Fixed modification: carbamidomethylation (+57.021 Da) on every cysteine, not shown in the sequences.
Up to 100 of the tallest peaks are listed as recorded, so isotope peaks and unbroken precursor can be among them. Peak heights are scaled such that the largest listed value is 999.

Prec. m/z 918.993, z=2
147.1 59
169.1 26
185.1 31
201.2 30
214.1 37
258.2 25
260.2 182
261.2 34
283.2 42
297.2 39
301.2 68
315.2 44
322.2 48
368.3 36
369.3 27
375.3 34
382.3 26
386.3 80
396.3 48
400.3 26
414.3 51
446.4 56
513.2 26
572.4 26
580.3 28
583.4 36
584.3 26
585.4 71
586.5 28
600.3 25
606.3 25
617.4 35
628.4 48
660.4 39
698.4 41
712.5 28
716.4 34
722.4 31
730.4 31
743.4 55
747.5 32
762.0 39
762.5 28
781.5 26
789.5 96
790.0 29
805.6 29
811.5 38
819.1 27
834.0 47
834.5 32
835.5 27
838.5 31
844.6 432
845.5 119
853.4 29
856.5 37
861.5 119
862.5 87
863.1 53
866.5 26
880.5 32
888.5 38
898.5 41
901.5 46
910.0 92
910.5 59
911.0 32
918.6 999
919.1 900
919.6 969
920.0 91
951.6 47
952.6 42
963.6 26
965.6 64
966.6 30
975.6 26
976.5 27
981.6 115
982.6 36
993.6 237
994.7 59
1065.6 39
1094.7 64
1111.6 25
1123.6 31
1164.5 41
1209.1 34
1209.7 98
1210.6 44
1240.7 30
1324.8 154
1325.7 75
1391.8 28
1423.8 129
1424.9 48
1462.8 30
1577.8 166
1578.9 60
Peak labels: 147.1 (y1), 260.2 (y2), 297.2 (b4-H2O), 315.2 (b4), 375.3 (y3), 386.3 (a5), 396.3 (b5-H2O), 414.3 (b5), 446.4 (y4), 513.2 (b6), 600.3 (a7), 628.4 (b7), 660.4 (y6), 712.5 (y13 2+), 730.4 (y7-NH3), 743.4 (b8), 747.5 (y7), 762.0 (y14 2+), 789.5 (b16 2+), 805.6 (y15 2+), 834.0 (y16 2+), 838.5 (b9-H2O), 844.6 (y8), 845.5 (y8 isotope), 856.5 (b9), 910.0 (p-H2O 2+), 963.6 (y9-H2O), 965.6 (a10), 975.6 (b10-H2O), 976.5 (b10-NH3), 981.6 (y9), 982.6 (y9 isotope), 993.6 (b10), 994.7 (b10 isotope), 1094.7 (y10), 1209.7 (y11), 1210.6 (y11 isotope), 1324.8 (y12), 1325.7 (y12 isotope), 1391.8 (b14), 1423.8 (y13), 1424.9 (y13 isotope), 1462.8 (b15), 1577.8 (b16), 1578.9 (b16 isotope)
Possible peptides: {"IGGSVVDDLHPSTIADIK": "99%"}
PTMs: none | Molecular formula: C80H133N21O28 | Calculated mass: 1835.9629 Da | Intensity explained: 40% | Cleavages seen: 15 of 17 | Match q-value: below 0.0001 | Source protein: Putative [LysW]-aminoadipate/[LysW]-glutamate kinase (lysZ, A9A1K7) | Location: 6-23 | Taxon: Nitrosopumilus maritimus | Observed mass: 1835.971 Da

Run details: Sampled organism(s): Nitrosopumilus maritimus SCM1. Sample conditions: strain: SCM1; material: whole cells; medium: trace metal clean medium with 1 mM ammonia. Proteolytic enzyme: trypsin. Instrument of acquisition: Orbitrap Fusion. Fragments were measured at unit resolution, so match them within 0.5 m/z.